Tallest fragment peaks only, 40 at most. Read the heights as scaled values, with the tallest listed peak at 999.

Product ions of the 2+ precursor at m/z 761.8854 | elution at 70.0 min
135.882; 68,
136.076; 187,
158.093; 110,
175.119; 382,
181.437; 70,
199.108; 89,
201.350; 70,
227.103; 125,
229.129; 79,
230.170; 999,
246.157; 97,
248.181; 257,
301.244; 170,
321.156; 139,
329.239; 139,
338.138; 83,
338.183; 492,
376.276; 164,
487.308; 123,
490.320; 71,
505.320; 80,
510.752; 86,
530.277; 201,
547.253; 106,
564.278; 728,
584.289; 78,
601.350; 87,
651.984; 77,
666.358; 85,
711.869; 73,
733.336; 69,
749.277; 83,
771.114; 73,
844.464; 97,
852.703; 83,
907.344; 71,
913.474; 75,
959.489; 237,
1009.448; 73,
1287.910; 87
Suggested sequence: (tmt)-VGTIEDDPEYR (99%)
Formula: C63[13C]4H104N15[15N]O24; Monoisotopic mass: 1521.7514 Da; Share of listed intensity explained: 64%; Bonds covered: 6 of 10; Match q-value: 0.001
Ions assigned: 136.076 (immonium Y) | 158.093 (y1-NH3) | 175.119 (y1) | 199.108 (int. PE-CO) | 227.103 (int. PE) | 230.170 (whole tag) | 301.244 (a1) | 321.156 (y2-NH3) | 329.239 (b1) | 338.183 (y2) | 487.308 (b3) | 547.253 (y4-NH3) | 564.278 (y4) | 844.464 (b6) | 959.489 (b7)

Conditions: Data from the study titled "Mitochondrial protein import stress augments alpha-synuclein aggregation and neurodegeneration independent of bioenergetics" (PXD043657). Source organism: Mus musculus. Mouse model of Parkinson disease expressing A53T alpha-synuclein was compared with the same model carrying a mild mitochondrial protein import clogger (Ant1 mutant). Detergent-insoluble fractions of spinal cord were analysed by TMT proteomics to find co-aggregating mitochondrial proteins. Recorded for this sample: material: spinal cord, Triton X-100 insoluble fraction; extract: 0.5% Triton X-100 insoluble fraction. Proteolysis: trypsin. Instrument | Orbitrap Fusion Lumos.